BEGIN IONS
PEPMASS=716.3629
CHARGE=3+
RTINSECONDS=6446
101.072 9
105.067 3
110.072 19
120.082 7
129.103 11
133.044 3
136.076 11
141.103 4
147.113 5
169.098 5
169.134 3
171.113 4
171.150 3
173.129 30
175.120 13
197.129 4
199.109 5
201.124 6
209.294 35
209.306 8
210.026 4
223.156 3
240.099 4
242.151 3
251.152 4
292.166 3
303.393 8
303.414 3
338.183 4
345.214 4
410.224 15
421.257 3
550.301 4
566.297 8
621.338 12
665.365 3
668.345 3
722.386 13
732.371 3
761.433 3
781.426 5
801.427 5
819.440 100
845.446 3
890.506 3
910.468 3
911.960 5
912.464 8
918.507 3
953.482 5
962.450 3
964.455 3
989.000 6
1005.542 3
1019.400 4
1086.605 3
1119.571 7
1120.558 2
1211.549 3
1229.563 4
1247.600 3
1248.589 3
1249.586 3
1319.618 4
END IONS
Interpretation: YKQTFLSC[Carbamidomethyl]GGSVPTAEVFR
Conf.: near certain
Close rivals: n/a
Formula: C96H147N25O29S
Protein match: LD37516p (Dmel\CG11771, Q9VC06)
Organism: Drosophila melanogaster
Matched peaks: imm Q = 101.072 | imm F = 120.082 | imm C(cam) = 133.044 | imm Y = 136.076 | int VP-CO = 169.134 | int PT-CO = 171.113 | int LS-CO = 173.129 | y1 = 175.120 | int VP = 197.129 | int PT = 199.109 | int LS = 201.124 | b2 = 292.166 | y7^2 = 410.224 | y3 = 421.257 | y4 = 550.301 | y5 = 621.338 | b5 = 668.345 | y6 = 722.386 | b6 = 781.426 | y7-H2O = 801.427 | y7 = 819.440 | y8 = 918.507 | y9 = 1005.542 | b11-H2O = 1211.549 | b11 = 1229.563

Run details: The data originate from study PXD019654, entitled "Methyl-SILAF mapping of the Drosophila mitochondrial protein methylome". Biological source: Drosophila melanogaster. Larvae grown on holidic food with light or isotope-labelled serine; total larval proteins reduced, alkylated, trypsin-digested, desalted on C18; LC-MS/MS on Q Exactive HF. The digest was prepared with trypsin. Fragmentation type: HCD.